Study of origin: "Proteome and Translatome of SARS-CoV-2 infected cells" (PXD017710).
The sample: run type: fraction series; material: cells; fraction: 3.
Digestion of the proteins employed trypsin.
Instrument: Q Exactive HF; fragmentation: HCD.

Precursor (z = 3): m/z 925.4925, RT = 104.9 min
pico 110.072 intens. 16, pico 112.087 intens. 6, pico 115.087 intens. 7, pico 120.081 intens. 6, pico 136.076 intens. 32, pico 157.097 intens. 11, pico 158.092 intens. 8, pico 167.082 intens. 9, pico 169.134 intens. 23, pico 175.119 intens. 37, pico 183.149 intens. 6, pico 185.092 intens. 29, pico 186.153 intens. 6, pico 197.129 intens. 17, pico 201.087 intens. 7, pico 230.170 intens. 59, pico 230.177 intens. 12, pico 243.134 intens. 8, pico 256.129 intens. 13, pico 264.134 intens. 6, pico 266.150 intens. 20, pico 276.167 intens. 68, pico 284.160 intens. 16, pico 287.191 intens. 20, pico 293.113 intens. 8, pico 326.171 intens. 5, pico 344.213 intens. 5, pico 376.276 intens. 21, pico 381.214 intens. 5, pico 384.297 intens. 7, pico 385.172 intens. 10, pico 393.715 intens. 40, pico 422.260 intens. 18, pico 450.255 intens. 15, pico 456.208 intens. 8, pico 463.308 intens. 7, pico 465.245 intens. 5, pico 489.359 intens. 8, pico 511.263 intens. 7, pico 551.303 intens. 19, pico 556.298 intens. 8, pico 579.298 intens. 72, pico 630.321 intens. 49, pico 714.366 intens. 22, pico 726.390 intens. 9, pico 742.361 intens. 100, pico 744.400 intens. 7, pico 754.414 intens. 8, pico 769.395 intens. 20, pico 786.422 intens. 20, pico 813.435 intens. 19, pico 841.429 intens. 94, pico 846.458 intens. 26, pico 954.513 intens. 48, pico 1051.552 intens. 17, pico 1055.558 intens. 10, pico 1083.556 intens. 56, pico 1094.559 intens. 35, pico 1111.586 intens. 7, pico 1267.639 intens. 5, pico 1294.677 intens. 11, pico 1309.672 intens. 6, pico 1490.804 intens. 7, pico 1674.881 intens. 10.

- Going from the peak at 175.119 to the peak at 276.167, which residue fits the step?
  The spacing comes out at 101.048. That corresponds to threonine (T), residue mass 101.048.

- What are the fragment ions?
  Imm-R-NH3 (112.09) | Imm-Y (136.08) | internal PS-CO (157.10) | y1-NH3 (158.09) | internal PS-H2O (167.08) | internal PV-CO (169.13) | y1 (175.12) | internal PS (185.09) | internal PV (197.13) | intact tag (230.17) | internal LE (243.13) | internal SPV-H2O (266.15) | y2 (276.17) | internal SPV (284.16) | b1 (287.19) | internal YE (293.11) | internal PLD (326.17) | internal PSPV (381.21) | y6^2 (393.72) | a2 (422.26) | b2 (450.26) | internal PQET (456.21) | internal RPQE (511.26) | a3 (551.30) | y9^2 (556.30) | b3 (579.30) | y5 (630.32) | a4 (714.37) | b4 (742.36) | y13^2 (754.41) | y6-NH3 (769.40) | y6 (786.42) | a5 (813.44) | b5 (841.43) | y15^2 (846.46) | b6 (954.51) | a7 (1055.56) | b7 (1083.56) | y9-NH3 (1094.56) | y9 (1111.59) | b9 (1267.64) | y11-NH3 (1294.68) | y13-NH3 (1490.80) | y15-NH3 (1674.88)

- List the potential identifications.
  (+229.16)-GYEYVLEPSPVSLPLDRPQETR
Probability correct: 0.99

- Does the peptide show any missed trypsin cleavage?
  Missed cleavages: none.

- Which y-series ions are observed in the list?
  y1, y2, y5, y6, y9, y13 and y15.

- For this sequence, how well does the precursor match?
  The deviation from the calculated m/z of 925.4903 is +2.4 ppm.